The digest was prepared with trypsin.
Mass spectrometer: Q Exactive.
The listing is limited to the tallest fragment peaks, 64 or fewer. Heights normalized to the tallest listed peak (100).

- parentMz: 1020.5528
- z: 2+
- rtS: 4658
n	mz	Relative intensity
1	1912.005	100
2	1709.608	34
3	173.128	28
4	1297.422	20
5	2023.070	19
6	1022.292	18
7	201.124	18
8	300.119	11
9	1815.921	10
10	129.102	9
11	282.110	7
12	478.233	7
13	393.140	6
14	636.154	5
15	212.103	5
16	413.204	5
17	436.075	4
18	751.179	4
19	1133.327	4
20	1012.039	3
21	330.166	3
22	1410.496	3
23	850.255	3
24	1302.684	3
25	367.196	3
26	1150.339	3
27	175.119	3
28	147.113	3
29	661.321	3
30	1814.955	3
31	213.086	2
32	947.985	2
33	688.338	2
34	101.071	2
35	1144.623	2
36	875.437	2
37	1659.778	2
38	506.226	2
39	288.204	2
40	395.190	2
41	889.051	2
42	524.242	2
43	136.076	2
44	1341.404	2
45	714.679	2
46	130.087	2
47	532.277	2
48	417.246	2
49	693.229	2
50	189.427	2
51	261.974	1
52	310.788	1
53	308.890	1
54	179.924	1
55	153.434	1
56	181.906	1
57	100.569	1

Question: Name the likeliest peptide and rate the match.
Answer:
* KPPNSTISQVLTIEDELR (prob. 99%)

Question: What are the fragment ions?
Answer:
101.07	imm Q
175.12	y1
288.20	y2
417.25	y3
532.28	y4
661.32	y5
947.99	y17-NH3^2+
1012.04	precursor-NH3^2+
1302.68	y11
1814.96	y16
1912.01	y17

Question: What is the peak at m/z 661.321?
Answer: mz=661.321; ion=y5; description=the last 5 residues (EDELR), charge 1+

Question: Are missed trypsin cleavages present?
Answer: None were missed.

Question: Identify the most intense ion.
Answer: Peak m/z 1912.005 -> y17: the last 17 residues (PPNSTISQVLTIEDELR), charge 1+.